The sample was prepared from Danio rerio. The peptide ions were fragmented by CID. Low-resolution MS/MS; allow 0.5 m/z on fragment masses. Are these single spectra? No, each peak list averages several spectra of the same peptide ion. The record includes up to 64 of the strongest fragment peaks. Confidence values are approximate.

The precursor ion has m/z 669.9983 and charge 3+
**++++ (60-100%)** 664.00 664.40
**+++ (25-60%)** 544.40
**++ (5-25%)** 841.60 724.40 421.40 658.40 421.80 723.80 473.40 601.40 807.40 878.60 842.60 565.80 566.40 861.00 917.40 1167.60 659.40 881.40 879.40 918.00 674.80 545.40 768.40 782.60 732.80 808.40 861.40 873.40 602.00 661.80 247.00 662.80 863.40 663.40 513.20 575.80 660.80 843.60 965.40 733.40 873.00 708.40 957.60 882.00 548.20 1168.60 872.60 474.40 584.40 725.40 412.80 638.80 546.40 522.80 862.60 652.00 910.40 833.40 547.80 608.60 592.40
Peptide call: VFVDSC[Carbamidomethyl]VASSDPTVANALR, probability 99%
PTMs: carbamidomethylation on C6; Theoretical neutral mass: 2006.9731 Da
Annotated peaks:
473.40: y(4)+
544.40: y(5)+
841.60: y(8)+
421.40: y(8)++
565.80: y(11)++
601.40: y(12)++
881.40: y(17)++
708.40: b(6)+
807.40: b(7)+
878.60: b(8)+
965.40: b(9)+
1167.60: b(11)+
584.40: b(11)++
768.40: b(15)++
861.00: b(17)++
917.40: b(18)++
592.40: y(12)-H2O++
664.00: precursor-H2O+++
545.40: y(5)+ isotope
808.40: b(7)+ isotope
842.60: y(8)+ isotope
879.40: b(8)+ isotope
1168.60: b(11)+ isotope